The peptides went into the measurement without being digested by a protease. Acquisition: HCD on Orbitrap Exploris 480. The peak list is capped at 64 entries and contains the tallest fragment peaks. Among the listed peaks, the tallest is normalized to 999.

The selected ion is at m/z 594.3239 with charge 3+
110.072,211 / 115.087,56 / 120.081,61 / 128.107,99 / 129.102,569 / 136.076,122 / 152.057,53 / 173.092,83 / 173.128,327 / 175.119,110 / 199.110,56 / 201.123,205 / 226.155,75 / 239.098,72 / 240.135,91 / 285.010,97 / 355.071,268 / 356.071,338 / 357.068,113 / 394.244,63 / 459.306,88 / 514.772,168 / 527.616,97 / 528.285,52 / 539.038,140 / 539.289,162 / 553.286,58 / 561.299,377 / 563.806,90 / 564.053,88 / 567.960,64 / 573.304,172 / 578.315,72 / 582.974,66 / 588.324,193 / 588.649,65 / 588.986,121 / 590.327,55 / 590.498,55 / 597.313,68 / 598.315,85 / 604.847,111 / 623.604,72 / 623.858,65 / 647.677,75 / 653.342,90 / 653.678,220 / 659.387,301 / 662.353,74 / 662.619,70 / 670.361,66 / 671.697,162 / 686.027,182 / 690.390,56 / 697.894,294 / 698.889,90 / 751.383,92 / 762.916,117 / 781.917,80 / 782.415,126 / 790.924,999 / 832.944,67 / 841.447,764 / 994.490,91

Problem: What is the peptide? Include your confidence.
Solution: {"VTGEWGRAHKAEGKVR": "99%"}

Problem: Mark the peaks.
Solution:
m/z 175.119: y1
m/z 459.306: y4
m/z 659.387: y6
m/z 394.244: y7²⁺
m/z 604.847: y11²⁺
m/z 697.894: y12²⁺
m/z 790.924: y14²⁺
m/z 527.616: y14³⁺
m/z 841.447: y15²⁺
m/z 561.299: y15³⁺
m/z 201.123: b2
m/z 994.490: b9
m/z 597.313: b11²⁺
m/z 781.917: y14-H2O²⁺
m/z 782.415: y14-NH3²⁺
m/z 832.944: y15-NH3²⁺
m/z 240.135: b3-H2O
m/z 553.286: b10-NH3²⁺
m/z 173.128: a2
m/z 588.324: p-H2O³⁺
m/z 588.649: p-NH3³⁺
m/z 110.072: immonium H
m/z 588.986: p-NH3³⁺ M+1